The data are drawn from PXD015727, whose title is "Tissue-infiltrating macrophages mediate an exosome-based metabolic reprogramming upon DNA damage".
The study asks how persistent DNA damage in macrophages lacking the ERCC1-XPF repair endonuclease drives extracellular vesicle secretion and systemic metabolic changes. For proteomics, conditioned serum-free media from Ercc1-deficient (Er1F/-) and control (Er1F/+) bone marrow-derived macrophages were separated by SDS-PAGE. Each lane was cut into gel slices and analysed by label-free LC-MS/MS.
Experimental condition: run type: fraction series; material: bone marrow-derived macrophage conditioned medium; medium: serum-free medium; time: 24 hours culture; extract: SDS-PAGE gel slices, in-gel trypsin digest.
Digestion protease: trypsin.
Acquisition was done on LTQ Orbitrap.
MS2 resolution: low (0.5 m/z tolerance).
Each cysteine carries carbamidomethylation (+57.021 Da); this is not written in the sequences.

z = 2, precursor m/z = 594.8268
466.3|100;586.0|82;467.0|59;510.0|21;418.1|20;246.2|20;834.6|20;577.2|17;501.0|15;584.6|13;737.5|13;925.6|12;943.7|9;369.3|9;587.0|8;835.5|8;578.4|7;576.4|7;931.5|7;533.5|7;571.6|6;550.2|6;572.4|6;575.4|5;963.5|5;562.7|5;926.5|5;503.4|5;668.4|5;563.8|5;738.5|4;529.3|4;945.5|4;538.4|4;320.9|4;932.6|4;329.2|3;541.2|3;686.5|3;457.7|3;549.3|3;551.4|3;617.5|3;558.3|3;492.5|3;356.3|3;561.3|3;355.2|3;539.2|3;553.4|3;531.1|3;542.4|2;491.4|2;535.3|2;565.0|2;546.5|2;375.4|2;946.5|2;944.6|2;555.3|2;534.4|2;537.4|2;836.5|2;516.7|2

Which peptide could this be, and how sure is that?
LGSPPPHKEAR
Match probability: 0.99

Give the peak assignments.
466.3 [y8^2], 586.0 [parent-H2O^2], 510.0 [y9^2], 418.1 [y7^2], 246.2 [y2], 834.6 [y7], 501.0 [y9-H2O^2], 737.5 [y6], 925.6 [b9-H2O], 943.7 [b9], 369.3 [y6^2], 835.5 [y7 isotope], 931.5 [y8], 503.4 [y4], 668.4 [b7-H2O], 738.5 [y6 isotope], 932.6 [y8 isotope], 686.5 [b7], 549.3 [b6], 355.2 [b4], 375.4 [y3], 944.6 [b9 isotope]

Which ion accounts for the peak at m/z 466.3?
The peak at m/z 466.3 comes from y8^2, that is, the last 8 residues (PPPHKEAR), charge 2+.

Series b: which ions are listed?
b4, b6, b7 and b9.